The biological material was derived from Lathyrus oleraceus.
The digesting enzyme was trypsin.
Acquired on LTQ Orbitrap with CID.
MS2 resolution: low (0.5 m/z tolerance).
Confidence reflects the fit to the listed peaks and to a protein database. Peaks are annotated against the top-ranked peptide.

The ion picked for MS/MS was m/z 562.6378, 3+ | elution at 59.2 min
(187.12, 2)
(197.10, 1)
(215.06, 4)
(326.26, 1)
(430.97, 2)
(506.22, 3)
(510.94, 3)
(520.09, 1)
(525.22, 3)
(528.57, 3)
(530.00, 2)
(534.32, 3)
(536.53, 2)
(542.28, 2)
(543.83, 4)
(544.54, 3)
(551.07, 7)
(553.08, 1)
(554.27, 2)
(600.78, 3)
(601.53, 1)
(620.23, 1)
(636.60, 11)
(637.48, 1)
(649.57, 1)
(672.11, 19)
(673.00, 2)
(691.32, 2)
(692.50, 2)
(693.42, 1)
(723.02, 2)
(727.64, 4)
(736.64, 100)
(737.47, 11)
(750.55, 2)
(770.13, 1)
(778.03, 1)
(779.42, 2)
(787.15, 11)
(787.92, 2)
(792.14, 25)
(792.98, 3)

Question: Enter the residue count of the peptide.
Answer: 15 residues in total.

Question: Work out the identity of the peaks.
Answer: 430.97 y7^2, 543.83 y9^2 +PE, 600.78 y10^2 +N, 636.60 y11^2 +A, 672.11 y12^2 +A, 736.64 y13^2 +E, 787.15 y14^2 +T, 215.06 b2 +LT, 528.57 b10^2

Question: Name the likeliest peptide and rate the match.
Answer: {"LTEAANPETKEELLK": "very high, 99%"}

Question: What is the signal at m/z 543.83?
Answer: The peak at m/z 543.83 comes from y9^2, that is, the last 9 residues (PETKEELLK), charge 2+.

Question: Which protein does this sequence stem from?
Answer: Isoflavone reductase (IFR, P52576, Pisum sativum), residues 47 to 61; number of other genes with the same peptide: 1.

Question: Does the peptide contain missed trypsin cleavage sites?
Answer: The missed-cleavage count is 1, with no cut after K10.

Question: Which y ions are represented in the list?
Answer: y7, y9, y10, y11, y12, y13 and y14.